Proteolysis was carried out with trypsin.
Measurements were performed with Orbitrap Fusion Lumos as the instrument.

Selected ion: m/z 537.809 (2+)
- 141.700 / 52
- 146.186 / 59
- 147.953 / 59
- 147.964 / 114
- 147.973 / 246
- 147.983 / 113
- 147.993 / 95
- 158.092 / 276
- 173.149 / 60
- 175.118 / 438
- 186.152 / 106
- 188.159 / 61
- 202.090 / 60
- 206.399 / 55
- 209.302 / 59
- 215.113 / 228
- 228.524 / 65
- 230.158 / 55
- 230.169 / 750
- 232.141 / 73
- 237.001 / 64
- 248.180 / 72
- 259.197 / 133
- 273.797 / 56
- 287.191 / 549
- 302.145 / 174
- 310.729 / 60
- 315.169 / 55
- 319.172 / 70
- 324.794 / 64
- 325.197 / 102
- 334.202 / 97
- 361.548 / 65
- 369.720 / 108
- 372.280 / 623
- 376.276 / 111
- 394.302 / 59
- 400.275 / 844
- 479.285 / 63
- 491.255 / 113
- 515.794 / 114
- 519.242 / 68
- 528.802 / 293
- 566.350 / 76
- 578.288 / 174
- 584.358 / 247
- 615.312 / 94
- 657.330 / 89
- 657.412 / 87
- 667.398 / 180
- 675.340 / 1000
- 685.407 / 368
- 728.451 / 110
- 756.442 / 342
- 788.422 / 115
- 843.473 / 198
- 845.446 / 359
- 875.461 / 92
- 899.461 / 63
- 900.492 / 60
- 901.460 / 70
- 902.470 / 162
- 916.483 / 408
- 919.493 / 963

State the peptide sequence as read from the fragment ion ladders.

The precursor's neutral mass is 1073.603 Da, given m/z 537.809 and charge 2+.

From a start of water plus a proton (19.018), the y ions read from the C-terminal end:
y1 175.118: +156.100 = R
y2 232.141: +57.023 = G
y3 319.172: +87.031 = S
y5 491.255: +172.083 = possibly A + T (order not shown)
y6 578.288: +87.033 = S
y7 675.340: +97.052 = P
y8 788.422: +113.082 = L/I
The gap from the last y ion to the whole peptide (MH+) is 286.19, which corresponds to G with the terminal +229.16

b series, read from the N-terminus, beginning at a proton (1.007):
b1 287.191: +286.184 = G with the terminal +229.16
b2 400.275: +113.084 = L/I
b4 584.358: +184.083 = possibly P + S (order not shown)
b5 685.407: +101.049 = T
b6 756.442: +71.035 = A
b7 843.473: +87.031 = S
b8 900.492: +57.019 = G
MH+ - H2O - last b ion: 156.11 = R

Assigned peptide (tmt)-GLPSTASGR, theoretical mass 1073.603 Da. These steps cannot tell L from I.

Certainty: 99%
Peak identities:
- y1-17, 158.092
- y1, 175.118
- y2-17, 215.113
- whole tag, 230.169
- y2, 232.141
- a1, 259.197
- b1, 287.191
- y3-17, 302.145
- y3, 319.172
- a2, 372.280
- b2, 400.275
- y5, 491.255
- precursor-18^2, 528.802
- b4-18, 566.350
- y6, 578.288
- b4, 584.358
- y7-18, 657.330
- a5, 657.412
- b5-18, 667.398
- y7, 675.340
- b5, 685.407
- a6, 728.451
- b6, 756.442
- y8, 788.422
- b7, 843.473
- b8, 900.492